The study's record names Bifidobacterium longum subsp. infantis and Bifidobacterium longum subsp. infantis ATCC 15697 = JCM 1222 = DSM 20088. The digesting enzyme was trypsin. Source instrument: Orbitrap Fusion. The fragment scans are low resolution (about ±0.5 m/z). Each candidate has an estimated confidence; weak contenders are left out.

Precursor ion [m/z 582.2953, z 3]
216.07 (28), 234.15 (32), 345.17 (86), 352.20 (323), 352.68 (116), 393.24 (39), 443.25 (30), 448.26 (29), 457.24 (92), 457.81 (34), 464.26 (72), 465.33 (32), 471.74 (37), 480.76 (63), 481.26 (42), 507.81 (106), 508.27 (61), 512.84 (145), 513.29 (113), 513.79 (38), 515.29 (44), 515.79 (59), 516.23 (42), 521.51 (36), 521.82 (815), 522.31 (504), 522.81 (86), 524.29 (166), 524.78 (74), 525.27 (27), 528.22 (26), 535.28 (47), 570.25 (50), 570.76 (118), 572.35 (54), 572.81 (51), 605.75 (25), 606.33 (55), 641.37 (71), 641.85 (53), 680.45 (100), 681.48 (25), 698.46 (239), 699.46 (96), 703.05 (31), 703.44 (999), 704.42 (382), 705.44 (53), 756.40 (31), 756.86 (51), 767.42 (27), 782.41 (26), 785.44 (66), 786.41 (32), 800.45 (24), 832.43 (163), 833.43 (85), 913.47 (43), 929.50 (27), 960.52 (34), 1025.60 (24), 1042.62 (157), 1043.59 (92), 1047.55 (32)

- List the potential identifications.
  1. ERELGISQEPAATESK [99%]

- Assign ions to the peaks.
  y2 234.15, y4 464.26, y5 535.28, y6 606.33, y7 703.44, y7^2 352.20, y8 832.43, y9 960.52, y9^2 480.76, y10 1047.55, y10^2 524.29, b4 528.22, b6 698.46, b7 785.44, b7^2 393.24, b8 913.47, b8^2 457.24, b9 1042.62, b9^2 521.82, b10^2 570.76, b12^2 641.37, b14^2 756.40, y3-H2O 345.17, b6-H2O 680.45, b7-H2O 767.42, b9-H2O^2 512.84, b6+i 699.46, y7+i 704.42, b7+i 786.41, y8+i 833.43, b9+i 1043.59